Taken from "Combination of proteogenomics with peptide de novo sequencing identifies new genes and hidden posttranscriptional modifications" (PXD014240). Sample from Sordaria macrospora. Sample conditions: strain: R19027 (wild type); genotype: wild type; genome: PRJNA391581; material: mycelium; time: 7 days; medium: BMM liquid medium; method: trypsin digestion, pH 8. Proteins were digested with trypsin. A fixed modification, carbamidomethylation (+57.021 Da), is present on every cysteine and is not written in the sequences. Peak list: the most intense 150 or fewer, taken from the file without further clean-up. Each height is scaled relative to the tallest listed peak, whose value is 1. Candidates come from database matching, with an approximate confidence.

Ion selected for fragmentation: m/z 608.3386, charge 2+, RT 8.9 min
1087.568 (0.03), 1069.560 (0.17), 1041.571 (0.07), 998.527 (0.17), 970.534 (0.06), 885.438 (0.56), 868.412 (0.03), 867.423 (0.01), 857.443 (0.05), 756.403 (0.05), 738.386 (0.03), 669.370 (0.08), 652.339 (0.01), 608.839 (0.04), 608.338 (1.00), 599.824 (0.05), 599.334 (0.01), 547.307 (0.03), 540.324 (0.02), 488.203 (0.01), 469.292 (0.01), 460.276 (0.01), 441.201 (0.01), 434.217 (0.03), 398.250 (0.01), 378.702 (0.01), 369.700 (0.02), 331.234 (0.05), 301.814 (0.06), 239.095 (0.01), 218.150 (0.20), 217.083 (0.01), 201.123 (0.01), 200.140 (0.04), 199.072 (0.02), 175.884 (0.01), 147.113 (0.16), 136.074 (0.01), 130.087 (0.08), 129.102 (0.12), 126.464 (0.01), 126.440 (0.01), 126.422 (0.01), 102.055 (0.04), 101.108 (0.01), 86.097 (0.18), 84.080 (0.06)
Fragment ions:
mz,ion
147.113,y1 +K
218.150,y2 +A
331.234,y3 +I
460.276,y4 +E
547.307,y5 +S
398.250,b3 +RIQ
469.292,b4 +A
540.324,b5 +A
669.370,b6 +E
756.403,b7 +S
378.702,b7^2
885.438,b8 +E
998.527,b9 +I
1069.560,b10 +A
129.102,y1-H2O
130.087,y1-NH3
200.140,y2-H2O
201.123,y2-NH3
652.339,b6-NH3
738.386,b7-H2O
369.700,b7-H2O^2
867.423,b8-H2O
868.412,b8-NH3
434.217,b8-H2O^2
857.443,a8
970.534,a9
1041.571,a10
599.334,prec-H2O^2
599.824,prec-NH3^2
608.338,prec^2
199.072,internal ES-H2O
217.083,internal ES
84.080,immonium K-NH3
86.097,immonium L/I
101.108,immonium K
102.055,immonium E
608.839,prec^2 isotope
Likeliest peptide: RIQAAESEIAK, confident, 99%
Modified residues: none; Chemical formula: C51H90N16O18; Monoisotopic mass: 1214.6619 Da; Precursor error: +0.6 ppm; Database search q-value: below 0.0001; Protein match: Structural maintenance of chromosomes protein (SMACR_01999, A0A8S8ZS30); Location: 336-346; Species: Sordaria macrospora; Observed mass: 1214.663 Da; Order not shown by the fragments: R1-Q3